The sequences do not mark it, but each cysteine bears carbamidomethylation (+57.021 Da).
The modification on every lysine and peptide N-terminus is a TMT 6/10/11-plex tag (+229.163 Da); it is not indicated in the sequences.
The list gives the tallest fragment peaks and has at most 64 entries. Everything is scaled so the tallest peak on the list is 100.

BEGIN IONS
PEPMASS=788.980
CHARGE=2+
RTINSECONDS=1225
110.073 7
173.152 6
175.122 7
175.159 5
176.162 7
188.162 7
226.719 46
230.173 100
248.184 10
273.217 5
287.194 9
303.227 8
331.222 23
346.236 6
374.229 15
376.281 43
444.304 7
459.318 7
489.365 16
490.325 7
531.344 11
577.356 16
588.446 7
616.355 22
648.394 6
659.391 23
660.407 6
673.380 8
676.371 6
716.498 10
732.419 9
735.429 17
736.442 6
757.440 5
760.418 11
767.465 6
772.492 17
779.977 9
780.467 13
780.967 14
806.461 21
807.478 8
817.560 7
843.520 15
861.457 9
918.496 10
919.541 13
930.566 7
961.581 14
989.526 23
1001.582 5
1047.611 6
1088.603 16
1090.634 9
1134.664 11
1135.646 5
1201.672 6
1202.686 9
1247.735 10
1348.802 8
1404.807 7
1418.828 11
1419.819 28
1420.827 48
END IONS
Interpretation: GSLEGSTGAVLK
Confidence in the match: very strong
Theoretical neutral mass: 1575.9238 Da
Intensity explained: 45%
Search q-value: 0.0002
Residues whose order the peaks leave open: none
Peak identities:
230.17  cleaved tag
287.19  b1
346.24  a2
374.23  b2
376.28  y1
459.32  a3
489.37  y2
588.45  y3
616.36  b4
673.38  b5
716.50  y5
732.42  a6
760.42  b6
779.98  p-18^2
780.47  p-17^2
780.97  p-17^2 13C
817.56  y6
861.46  b7
918.50  b8
961.58  y8
989.53  b9
1088.60  b10
1090.63  y9
1201.67  b11

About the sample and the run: The sample comes from Arabidopsis thaliana. Sample conditions: material: whole seedlings. The proteins were cleaved with trypsin. The peptide ions were fragmented by HCD; the mass spectrometer was Q Exactive.